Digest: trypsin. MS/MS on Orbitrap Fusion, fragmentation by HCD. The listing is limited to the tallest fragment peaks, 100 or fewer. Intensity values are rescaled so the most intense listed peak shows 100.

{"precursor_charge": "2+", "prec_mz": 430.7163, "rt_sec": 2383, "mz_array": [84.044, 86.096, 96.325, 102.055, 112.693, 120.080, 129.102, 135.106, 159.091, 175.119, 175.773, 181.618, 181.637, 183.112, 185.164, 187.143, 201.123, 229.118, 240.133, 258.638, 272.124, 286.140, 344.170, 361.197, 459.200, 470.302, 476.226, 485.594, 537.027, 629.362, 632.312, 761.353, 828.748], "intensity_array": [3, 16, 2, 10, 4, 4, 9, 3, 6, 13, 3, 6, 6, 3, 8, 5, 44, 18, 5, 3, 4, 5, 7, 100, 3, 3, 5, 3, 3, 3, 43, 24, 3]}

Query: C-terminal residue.
Arginine (R)

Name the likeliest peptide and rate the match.
* VEGVDWR (confident)

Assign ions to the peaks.
84.044 → imm. E-H2O
102.055 → imm. E
159.091 → imm. W
175.119 → y1
201.123 → a2
229.118 → b2
272.124 → internal GVD
286.140 → b3
344.170 → y2-NH3
361.197 → y2
459.200 → y3-NH3
476.226 → y3
632.312 → y5
761.353 → y6